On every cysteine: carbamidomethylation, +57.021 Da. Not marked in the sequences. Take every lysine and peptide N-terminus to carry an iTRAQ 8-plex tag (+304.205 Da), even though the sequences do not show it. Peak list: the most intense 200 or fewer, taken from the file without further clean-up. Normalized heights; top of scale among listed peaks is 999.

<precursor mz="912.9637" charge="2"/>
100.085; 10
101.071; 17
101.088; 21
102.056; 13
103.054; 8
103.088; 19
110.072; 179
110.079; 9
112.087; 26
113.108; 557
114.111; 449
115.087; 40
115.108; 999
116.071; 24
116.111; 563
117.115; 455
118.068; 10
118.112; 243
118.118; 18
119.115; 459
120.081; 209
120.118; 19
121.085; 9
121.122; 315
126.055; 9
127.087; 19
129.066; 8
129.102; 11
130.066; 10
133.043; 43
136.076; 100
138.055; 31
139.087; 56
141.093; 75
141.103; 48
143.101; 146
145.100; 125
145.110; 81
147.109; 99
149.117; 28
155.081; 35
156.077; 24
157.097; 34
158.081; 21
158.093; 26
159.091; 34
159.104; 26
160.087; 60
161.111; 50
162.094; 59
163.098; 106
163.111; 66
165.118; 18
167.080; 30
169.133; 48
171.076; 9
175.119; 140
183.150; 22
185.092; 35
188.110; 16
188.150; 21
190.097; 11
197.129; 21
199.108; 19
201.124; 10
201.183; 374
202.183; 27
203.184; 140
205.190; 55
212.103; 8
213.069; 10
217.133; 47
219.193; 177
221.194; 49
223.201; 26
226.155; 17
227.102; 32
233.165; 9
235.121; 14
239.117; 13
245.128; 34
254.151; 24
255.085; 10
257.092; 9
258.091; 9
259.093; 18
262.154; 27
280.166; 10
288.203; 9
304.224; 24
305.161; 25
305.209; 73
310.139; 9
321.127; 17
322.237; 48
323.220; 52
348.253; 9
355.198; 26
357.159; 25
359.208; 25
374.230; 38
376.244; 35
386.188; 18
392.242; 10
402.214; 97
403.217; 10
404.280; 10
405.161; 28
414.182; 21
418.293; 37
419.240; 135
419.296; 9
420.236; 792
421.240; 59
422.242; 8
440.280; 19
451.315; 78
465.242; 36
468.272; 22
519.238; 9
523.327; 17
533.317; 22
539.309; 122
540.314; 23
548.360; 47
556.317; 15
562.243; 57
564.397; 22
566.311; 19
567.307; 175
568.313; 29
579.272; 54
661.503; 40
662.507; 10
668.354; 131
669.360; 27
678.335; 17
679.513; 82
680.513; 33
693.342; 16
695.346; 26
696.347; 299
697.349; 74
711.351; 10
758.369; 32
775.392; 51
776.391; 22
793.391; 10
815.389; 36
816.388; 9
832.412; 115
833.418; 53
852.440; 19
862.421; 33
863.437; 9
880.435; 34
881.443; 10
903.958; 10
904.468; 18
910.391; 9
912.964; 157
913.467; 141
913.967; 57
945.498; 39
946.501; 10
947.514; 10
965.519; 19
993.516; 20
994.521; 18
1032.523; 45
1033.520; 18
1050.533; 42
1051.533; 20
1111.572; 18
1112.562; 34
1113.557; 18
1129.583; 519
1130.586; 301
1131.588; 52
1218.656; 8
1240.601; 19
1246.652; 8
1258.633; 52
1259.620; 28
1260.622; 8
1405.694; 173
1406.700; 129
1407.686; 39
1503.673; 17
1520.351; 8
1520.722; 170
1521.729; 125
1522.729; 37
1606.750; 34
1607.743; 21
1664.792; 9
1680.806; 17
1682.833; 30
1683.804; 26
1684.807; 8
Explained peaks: 175.119 -> y1; 419.240 -> y3; 579.272 -> y4; 678.335 -> y5; 775.392 -> y6; 832.412 -> y7; 945.498 -> y8; 1032.523 -> y9; 1129.583 -> y10; 1258.633 -> y11; 1405.694 -> y12; 420.236 -> b1; 567.307 -> b2; 696.347 -> b3; 880.435 -> b5; 993.516 -> b6; 1050.533 -> b7; 1246.652 -> b9; 158.093 -> y1-17; 305.161 -> y2-17; 402.214 -> y3-17; 562.243 -> y4-17; 758.369 -> y6-17; 815.389 -> y7-17; 1111.572 -> y10-18; 1112.562 -> y10-17; 1240.601 -> y11-18; 862.421 -> b5-18; 392.242 -> a1; 539.309 -> a2; 668.354 -> a3; 852.440 -> a5; 965.519 -> a6; 903.958 -> precursor-18(2+); 912.964 -> precursor(2+); 127.087 -> int. GP-28; 155.081 -> int. GP; 157.097 -> int. PS-28; 167.080 -> int. PS-18; 169.133 -> int. PV-28; 185.092 -> int. PS; 197.129 -> int. PV; 199.108 -> int. EP-28; 201.124 -> int. SL; 217.133 -> int. PF-28; 227.102 -> int. EP; 245.128 -> int. PF; 254.151 -> int. GPV; 258.091 -> int. CP; 355.198 -> int. PSLG; 357.159 -> int. PVC; 405.161 -> int. CPF; 414.182 -> int. GPVC; 102.056 -> Imm-E; 112.087 -> Imm-R-17; 133.043 -> Imm-C(cam); 113.108 -> reporter; 114.111 -> reporter; 115.108 -> reporter; 116.111 -> reporter; 117.115 -> reporter; 118.112 -> reporter; 118.118 -> reporter; 119.115 -> reporter; 120.118 -> reporter; 121.122 -> reporter; 403.217 -> y3-17 M+1; 421.240 -> b1 M+1; 422.242 -> b1 M+2; 540.314 -> a2 M+1; 568.313 -> b2 M+1; 669.360 -> a3 M+1; 697.349 -> b3 M+1; 776.391 -> y6 M+1; 816.388 -> y7-17 M+1; 833.418 -> y7 M+1; 881.443 -> b5 M+1; 913.467 -> precursor(2+) M+1; 913.967 -> precursor(2+) M+2; 946.501 -> y8 M+1; 994.521 -> b6 M+1; 1033.520 -> y9 M+1; 1051.533 -> b7 M+1; 1113.557 -> y10-17 M+1; 1130.586 -> y10 M+1; 1131.588 -> y10 M+2; 1406.700 -> y12 M+1
Rank 1: DFEPSLGPVCPFR
Chance of being right: 99%
Modified residues: only the fixed ones; Chemical formula: C76[13C]7H125N20[15N]O23S; Precursor mass error: -3.0 ppm; Matched intensity: 67%; Bond coverage: 11 of 12; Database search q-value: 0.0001; Protein: Decorin (DCN, P07585); Residues: 45-57; Protein's organism: Homo sapiens; Order taken from the database: P11-F12

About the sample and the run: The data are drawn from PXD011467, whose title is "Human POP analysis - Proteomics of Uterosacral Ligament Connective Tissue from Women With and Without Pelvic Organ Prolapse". The origin of the sample is Homo sapiens. Sample conditions: material: uterosacral ligament connective tissue. The digesting enzyme was trypsin. Tandem mass spectra were obtained on Q Exactive.